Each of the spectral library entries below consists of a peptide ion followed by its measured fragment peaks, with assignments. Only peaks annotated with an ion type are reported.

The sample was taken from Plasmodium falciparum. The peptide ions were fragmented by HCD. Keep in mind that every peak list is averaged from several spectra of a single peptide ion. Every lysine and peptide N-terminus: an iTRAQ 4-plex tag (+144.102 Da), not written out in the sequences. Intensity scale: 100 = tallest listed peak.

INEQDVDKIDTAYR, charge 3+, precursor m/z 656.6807
136.076 64 immonium Y
145.108 100 tag ion
158.093 15 y1-NH3
173.092 11 internal TA
175.119 60 y1
216.098 12 internal NE-CO
226.083 9 internal NE-H2O
230.198 17 a1
244.093 35 internal NE
258.193 17 b1
321.156 19 y2-NH3
338.183 8 y2
372.237 12 b2
473.285 10 a3
501.280 22 b3
501.318 12 internal DKI
505.793 85 y7²⁺
510.268 84 y4
563.306 8 y8²⁺
607.284 21 y5-H2O
612.841 34 y9²⁺
615.834 11 b8²⁺
616.341 16 internal DKID
625.295 20 y5
629.338 9 b4
725.872 9 y11-NH3²⁺
729.890 12 b10²⁺
734.385 8 y11²⁺
738.380 14 y6
744.366 26 b5
855.926 16 y13²⁺
958.463 9 b7
1010.579 10 y7
1125.606 8 y8
Confidence: high, 99%

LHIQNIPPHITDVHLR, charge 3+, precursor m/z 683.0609
110.071 69 immonium H
145.108 49 tag ion
158.092 15 y1-NH3
175.118 28 y1
318.701 17 b4²⁺
375.722 14 b5²⁺
495.777 30 y8²⁺
508.336 21 b3
524.331 59 y4
592.830 100 y10²⁺
636.395 22 b4
661.334 27 internal PPHITD
740.406 53 y6
750.438 60 b5
853.489 45 y7
863.522 42 b6
1087.607 15 y9
Confidence: high, 99%

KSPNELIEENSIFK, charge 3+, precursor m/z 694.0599
145.109 8 tag ion
215.139 5 internal EL-CO
243.133 5 internal EL
291.215 38 y1
301.199 3 b3²⁺
341.146 1 internal PNE
358.221 27 b4²⁺
414.230 4 b5-NH3²⁺
417.306 3 b1
422.742 100 b5²⁺
438.284 59 y2
470.279 3 b6-H2O²⁺
470.772 3 b6-NH3²⁺
479.284 85 b6²⁺
504.337 4 b2
535.827 17 b7²⁺
551.368 18 y3
600.348 23 b8²⁺
638.401 20 y4
664.870 8 b9²⁺
688.057 2 p-H2O³⁺
715.438 5 b4
721.889 2 b10²⁺
735.421 4 y5-NH3
752.443 14 y5
756.400 3 b11-H2O²⁺
765.407 2 b11²⁺
816.484 3 a5
844.479 16 b5
863.474 4 y6-H2O
864.465 4 y6-NH3
881.486 10 y6
929.569 3 a6
957.561 14 b6
992.516 4 y7-H2O
993.510 4 y7-NH3
1010.527 13 y7
1070.649 3 b7
Confidence: high, 99%